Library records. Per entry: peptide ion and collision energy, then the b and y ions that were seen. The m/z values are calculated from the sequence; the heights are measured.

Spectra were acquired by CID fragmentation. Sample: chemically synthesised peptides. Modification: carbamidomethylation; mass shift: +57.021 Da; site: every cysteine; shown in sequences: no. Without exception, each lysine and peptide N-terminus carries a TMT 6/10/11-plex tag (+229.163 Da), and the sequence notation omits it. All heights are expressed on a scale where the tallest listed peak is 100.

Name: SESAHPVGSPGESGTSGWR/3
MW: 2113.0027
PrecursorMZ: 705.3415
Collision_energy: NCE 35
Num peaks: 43
371.190 20 b5^2+
375.680 1 y7^2+
418.220 2 y3
419.716 6 b6^2+
446.245 4 b2
468.712 1 y9^2+
469.251 20 b7^2+
497.761 12 b8^2+
505.252 3 y4
517.239 15 y10^2+
533.277 9 b3
541.277 16 b9^2+
560.755 4 y11^2+
589.804 6 b10^2+
604.314 30 b4
606.299 4 y5
618.315 5 b11^2+
638.799 7 y13^2+
663.321 11 y6
682.836 13 b12^2+
687.326 100 y14^2+
726.352 2 b13^2+
741.373 69 b5
750.353 11 y7
755.855 2 y15^2+
791.374 1 y16^2+
805.386 4 b15^2+
834.890 4 y17^2+
838.426 1 b6
848.902 6 b16^2+
877.413 3 b17^2+
879.396 5 y8
936.417 7 y9
937.494 5 b7
970.453 8 b18^2+
994.516 2 b8
1033.470 43 y10
1081.548 2 b9
1120.502 9 y11
1177.523 26 y12
1178.600 20 b10
1276.592 6 y13
1373.644 5 y14

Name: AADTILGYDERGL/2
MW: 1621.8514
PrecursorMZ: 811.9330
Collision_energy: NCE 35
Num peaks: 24
301.207 11 b1
345.224 14 y3
372.244 8 b2
474.267 79 y4
487.271 57 b3
518.277 2 y9^2+
588.319 14 b4
589.294 6 y5
626.314 6 y11^2+
661.833 11 y12^2+
701.403 35 b5
717.875 44 b11^2+
746.386 13 b12^2+
752.357 6 y6
814.487 6 b6
871.509 16 b7
922.463 14 y8
1034.572 10 b8
1035.547 11 y9
1136.595 59 y10
1149.599 100 b9
1251.622 8 y11
1278.641 8 b10
1322.659 11 y12

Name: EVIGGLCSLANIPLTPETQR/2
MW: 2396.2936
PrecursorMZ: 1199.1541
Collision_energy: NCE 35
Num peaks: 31
359.213 3 b1
404.225 4 y3
458.281 9 b2
571.365 11 b3
628.387 5 b4
630.321 21 y5
685.408 5 b5
731.368 6 y6
798.492 7 b6
800.412 1 y14^2+
844.452 3 y7
941.505 100 y8
958.523 6 b7
1045.555 6 b8
1054.589 7 y9
1158.639 10 b9
1168.632 11 y10
1229.676 10 b10
1239.669 10 y11
1343.719 26 b11
1352.753 3 y12
1439.785 8 y13
1456.803 74 b12
1599.816 9 y14
1666.940 6 b14
1712.900 3 y15
1767.988 9 b15
1769.921 6 y16
1826.943 17 y17
1940.027 7 y18
1994.083 2 b17

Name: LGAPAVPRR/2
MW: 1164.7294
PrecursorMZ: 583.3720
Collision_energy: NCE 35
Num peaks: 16
175.119 26 y1
331.220 1 y2
343.254 8 b1
400.276 7 b2
412.248 2 y8^2+
428.273 9 y3
471.313 28 b3
496.316 25 b8^2+
527.341 8 y4
568.366 20 b4
639.403 7 b5
695.431 26 y6
738.471 21 b6
766.468 15 y7
823.490 9 y8
991.625 100 b8

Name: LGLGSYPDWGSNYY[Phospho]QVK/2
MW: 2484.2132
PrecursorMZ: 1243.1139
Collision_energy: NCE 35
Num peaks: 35
376.276 12 y1
400.276 5 b2
475.344 4 y2
513.360 11 b3
570.381 9 b4
603.403 4 y3
657.413 17 b5
727.339 3 y9^2+
784.853 1 y10^2+
820.477 43 b6
833.379 3 y11^2+
846.432 6 y4
914.911 2 y12^2+
917.529 3 b7
958.427 1 y13^2+
986.938 1 y14^2+
1009.496 7 y5
1032.556 100 b8
1043.480 2 y15^2+
1071.990 4 y16^2+
1123.539 5 y6
1210.571 14 y7
1218.636 16 b9
1267.592 11 y8
1275.657 6 b10
1362.689 3 b11
1453.672 57 y9
1476.732 4 b12
1568.698 10 y10
1639.795 3 b13
1665.751 34 y11
1828.814 2 y12
1882.825 3 b14
1915.847 3 y13
1972.868 3 y14

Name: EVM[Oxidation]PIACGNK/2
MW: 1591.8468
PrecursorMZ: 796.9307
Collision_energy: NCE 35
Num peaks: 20
359.213 38 b1
376.276 14 y1
458.281 44 b2
490.319 5 y2
494.776 5 y7^2+
547.340 15 y3
568.294 3 y8^2+
605.317 38 b3
702.369 3 b4
707.371 32 y4
778.408 50 y5
815.453 17 b5
886.491 20 b6
891.492 6 y6
988.545 100 y7
1046.521 6 b7
1103.543 2 b8
1135.580 20 y8
1217.586 8 b9
1234.649 11 y9

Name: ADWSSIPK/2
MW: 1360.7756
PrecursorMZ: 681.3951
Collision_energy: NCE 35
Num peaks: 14
301.207 7 b1
376.276 8 y1
416.234 51 b2
473.328 100 y2
473.782 19 y6^2+
586.413 6 y3
602.314 14 b3
673.445 6 y4
689.346 6 b4
760.477 14 y5
776.378 24 b5
889.462 37 b6
946.556 38 y6
1061.583 7 y7

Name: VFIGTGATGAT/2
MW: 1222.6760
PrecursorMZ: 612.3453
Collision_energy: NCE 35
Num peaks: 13
329.239 29 b1
349.172 43 y4
476.307 43 b2
477.230 29 y6
589.391 100 b3
635.299 57 y8
646.413 14 b4
747.460 14 b5
748.384 57 y9
875.519 100 b7
895.452 29 y10
976.567 71 b8
1033.588 29 b9

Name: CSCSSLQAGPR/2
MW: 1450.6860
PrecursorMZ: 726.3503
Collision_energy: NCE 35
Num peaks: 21
272.172 4 y2
321.190 2 y6^2+
329.193 23 y3
364.706 2 y7^2+
390.201 42 b1
400.230 17 y4
408.222 2 y8^2+
477.233 15 b2
488.237 1 y9^2+
528.289 15 y5
637.264 26 b3
641.373 21 y6
811.328 32 b5
815.437 24 y8
924.412 42 b6
975.468 22 y9
1052.470 73 b7
1062.500 100 y10
1123.507 53 b8
1180.529 48 b9
1277.582 13 b10

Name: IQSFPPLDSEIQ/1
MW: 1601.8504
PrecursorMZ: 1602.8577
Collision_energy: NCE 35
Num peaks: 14
471.313 5 b2
558.345 11 b3
704.346 2 y6
705.413 49 b4
802.466 7 b5
898.452 55 y8
899.519 5 b6
1012.603 11 b7
1045.520 3 y9
1127.630 100 b8
1214.662 8 b9
1260.611 4 y11
1343.704 41 b10
1456.788 48 b11

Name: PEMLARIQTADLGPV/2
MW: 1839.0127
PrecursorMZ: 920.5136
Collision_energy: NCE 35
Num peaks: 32
272.160 2 y3
385.245 1 y4
456.266 8 b2
500.271 2 y5
535.304 1 y10^2+
571.309 5 y6
584.839 6 b8^2+
587.306 5 b3
635.363 2 b9^2+
670.882 7 b10^2+
672.356 5 y7
692.884 8 y13^2+
700.390 5 b4
728.395 100 b11^2+
757.406 14 y14^2+
771.427 6 b5
784.937 42 b12^2+
800.415 4 y8
813.448 77 b13^2+
861.974 72 b14^2+
927.528 2 b6
1040.612 5 b7
1069.600 4 y10
1140.637 5 y11
1168.671 9 b8
1253.721 4 y12
1269.719 2 b9
1340.756 6 b10
1384.762 3 y13
1455.783 5 b11
1568.867 3 b12
1625.888 7 b13

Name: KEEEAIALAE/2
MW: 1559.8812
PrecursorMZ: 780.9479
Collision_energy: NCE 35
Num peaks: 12
516.303 1 y5
523.300 18 b5^2+
579.842 37 b6^2+
615.361 100 b7^2+
671.903 86 b8^2+
707.421 50 b9^2+
716.383 2 y7
845.513 1 b3
974.556 2 b4
1045.593 4 b5
1158.677 7 b6
1229.714 5 b7

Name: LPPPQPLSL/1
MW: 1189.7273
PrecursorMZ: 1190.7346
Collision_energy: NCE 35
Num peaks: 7
429.271 3 y4
654.382 6 y6
751.435 10 y7
762.471 3 b5
848.488 100 y8
972.608 2 b7
1059.640 5 b8

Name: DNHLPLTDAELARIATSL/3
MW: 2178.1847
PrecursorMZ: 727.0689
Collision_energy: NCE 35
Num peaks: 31
219.134 2 y2
298.653 1 b3^2+
320.182 5 y3
345.197 5 b1
355.195 4 b4^2+
459.240 2 b2
460.264 4 b6^2+
568.301 14 b8^2+
596.299 12 b3
603.819 11 b9^2+
660.404 15 y6
668.341 31 b10^2+
687.385 1 y13^2+
709.383 38 b4
731.441 1 y7
735.912 1 y14^2+
760.401 9 b12^2+
792.454 5 y15^2+
838.452 24 b13^2+
844.525 6 y8
894.994 23 b14^2+
918.005 3 y17^2+
919.520 1 b6
930.512 100 b15^2+
973.568 7 y9
981.036 17 b16^2+
1024.552 2 b17^2+
1044.605 5 y10
1159.632 2 y11
1260.679 1 y12
1470.816 3 y14